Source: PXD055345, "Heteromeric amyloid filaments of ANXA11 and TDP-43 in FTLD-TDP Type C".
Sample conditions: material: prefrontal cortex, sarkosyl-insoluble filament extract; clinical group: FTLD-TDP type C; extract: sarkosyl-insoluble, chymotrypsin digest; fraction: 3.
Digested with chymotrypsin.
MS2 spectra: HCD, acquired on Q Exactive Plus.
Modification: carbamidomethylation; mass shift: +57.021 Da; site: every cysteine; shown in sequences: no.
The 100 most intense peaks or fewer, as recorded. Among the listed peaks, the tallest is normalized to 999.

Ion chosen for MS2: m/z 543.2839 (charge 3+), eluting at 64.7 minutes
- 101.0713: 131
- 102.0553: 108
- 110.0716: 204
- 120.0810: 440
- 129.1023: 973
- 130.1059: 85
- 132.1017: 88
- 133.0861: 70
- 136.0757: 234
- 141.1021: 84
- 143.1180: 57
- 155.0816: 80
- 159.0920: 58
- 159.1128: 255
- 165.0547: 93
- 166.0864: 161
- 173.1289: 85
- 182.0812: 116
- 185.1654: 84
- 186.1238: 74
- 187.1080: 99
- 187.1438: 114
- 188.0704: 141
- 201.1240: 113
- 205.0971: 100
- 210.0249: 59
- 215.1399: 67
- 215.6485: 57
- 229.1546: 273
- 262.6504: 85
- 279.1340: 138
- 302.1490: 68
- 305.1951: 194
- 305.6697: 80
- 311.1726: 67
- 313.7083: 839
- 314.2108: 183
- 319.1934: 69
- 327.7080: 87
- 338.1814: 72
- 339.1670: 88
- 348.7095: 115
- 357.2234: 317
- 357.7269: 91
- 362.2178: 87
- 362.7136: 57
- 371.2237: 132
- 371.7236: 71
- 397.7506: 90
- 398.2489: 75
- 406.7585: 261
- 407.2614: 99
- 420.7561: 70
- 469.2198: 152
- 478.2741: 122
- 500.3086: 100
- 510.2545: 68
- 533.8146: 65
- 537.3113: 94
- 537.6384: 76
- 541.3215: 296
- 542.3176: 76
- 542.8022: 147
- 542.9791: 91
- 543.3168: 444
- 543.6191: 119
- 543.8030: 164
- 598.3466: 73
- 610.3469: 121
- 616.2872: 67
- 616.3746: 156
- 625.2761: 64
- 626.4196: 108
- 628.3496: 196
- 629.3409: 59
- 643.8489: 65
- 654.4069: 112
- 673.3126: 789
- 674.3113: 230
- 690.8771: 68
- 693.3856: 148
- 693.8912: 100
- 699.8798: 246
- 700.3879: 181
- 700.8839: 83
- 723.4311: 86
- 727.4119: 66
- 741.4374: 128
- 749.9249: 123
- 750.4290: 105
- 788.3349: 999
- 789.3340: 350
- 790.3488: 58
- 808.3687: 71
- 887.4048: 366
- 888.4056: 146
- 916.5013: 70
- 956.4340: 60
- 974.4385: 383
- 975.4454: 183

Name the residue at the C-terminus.
Tyrosine (Y)

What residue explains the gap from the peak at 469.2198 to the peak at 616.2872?
Gap: 147.0674 | Match: phenylalanine (F) | Residue mass: 147.0684

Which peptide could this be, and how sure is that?
ARKGQISVDGFMRY
Posterior probability: 99%
Close rivals: none

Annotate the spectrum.
101.0713 -> immonium Q, 120.0810 -> immonium F, 136.0757 -> immonium Y, 182.0812 -> y1, 262.6504 -> b5-NH3++, 319.1934 -> b6-NH3++, 327.7080 -> b6++, 338.1814 -> y2, 362.2178 -> b7-H2O++, 362.7136 -> b7-NH3++, 371.2237 -> b7++, 371.7236 -> b7++ isotope, 420.7561 -> b8++, 469.2198 -> y3, 478.2741 -> b9++, 541.3215 -> b5, 616.2872 -> y4, 654.4069 -> b6, 673.3126 -> y5, 674.3113 -> y5 isotope, 723.4311 -> b7-H2O, 741.4374 -> b7, 788.3349 -> y6, 789.3340 -> y6 isotope, 887.4048 -> y7, 888.4056 -> y7 isotope, 956.4340 -> y8-H2O, 974.4385 -> y8, 975.4454 -> y8 isotope

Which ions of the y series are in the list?
y1, y2, y3, y4, y5, y6, y7 and y8.